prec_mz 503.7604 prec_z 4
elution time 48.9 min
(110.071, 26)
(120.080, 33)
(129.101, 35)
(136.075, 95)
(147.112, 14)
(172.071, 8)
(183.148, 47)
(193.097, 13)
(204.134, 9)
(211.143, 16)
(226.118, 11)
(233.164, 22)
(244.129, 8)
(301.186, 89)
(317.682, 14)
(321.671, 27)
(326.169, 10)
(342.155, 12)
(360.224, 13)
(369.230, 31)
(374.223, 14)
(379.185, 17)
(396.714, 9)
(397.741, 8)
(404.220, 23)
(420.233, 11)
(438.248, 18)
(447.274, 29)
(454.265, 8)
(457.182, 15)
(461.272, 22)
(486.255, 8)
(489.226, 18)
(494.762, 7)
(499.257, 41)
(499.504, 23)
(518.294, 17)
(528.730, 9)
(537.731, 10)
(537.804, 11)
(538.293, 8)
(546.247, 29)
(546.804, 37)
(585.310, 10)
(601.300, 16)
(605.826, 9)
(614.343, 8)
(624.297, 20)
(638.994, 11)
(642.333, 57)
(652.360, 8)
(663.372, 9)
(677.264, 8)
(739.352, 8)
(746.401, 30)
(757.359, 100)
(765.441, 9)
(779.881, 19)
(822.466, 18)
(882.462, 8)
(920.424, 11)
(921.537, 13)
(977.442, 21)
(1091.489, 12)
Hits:
  PIDKPTIGVNGYDGFHPGK (prob. 0.99)
Modified residues: none; Formula: C92H138N24O27; Monoisotopic mass: 2011.0163 Da; Precursor error: -1.9 ppm; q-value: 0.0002; Source protein: Alpha/Beta hydrolase fold (FGENESH: predicted gene_2.50, A0A0K3C948); Position in protein: 11-29; Organism: Rhodotorula toruloides; Measured neutral mass: 2011.012 Da
Labelled peaks: 757.359: y7; 136.075: immonium Y; 301.186: y3; 642.333: y6; 183.148: a2; 499.257: p-H2O(4+); 546.804: b11(2+); 129.101: y1-H2O; 120.080: immonium F; 546.247: y10(2+); 321.671: y6(2+); 110.071: immonium H; 499.504: p-NH3(4+); 461.272: b9(2+); 977.442: y9; 624.297: y12(2+); 779.881: y15(2+); 438.248: y4; 489.226: y9(2+); 822.466: b8; 379.185: y7(2+); 518.294: b10(2+); 601.300: y17(3+); 211.143: b2; 457.182: int. DGFH; 317.682: b6-H2O(2+); 374.223: b7-H2O(2+); 147.112: y1; 921.537: b9; 342.155: int. GFH; 1091.489: y10; 920.424: y8; 638.994: y18(3+); 537.804: b11-H2O(2+); 420.233: y4-H2O; 585.310: y5; 326.169: b3; 537.731: y10-NH3(2+); 204.134: y2; 765.441: b7; 538.293: b11-NH3(2+); 454.265: b4; 739.352: y7-H2O; 652.360: b6; 172.071: int. NG; 244.129: int. DK

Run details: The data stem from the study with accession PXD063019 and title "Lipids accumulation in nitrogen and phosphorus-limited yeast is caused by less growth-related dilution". The study's record names Yarrowia lipolytica and Rhodotorula toruloides. The sample was digested using trypsin. The method of fragmentation was HCD.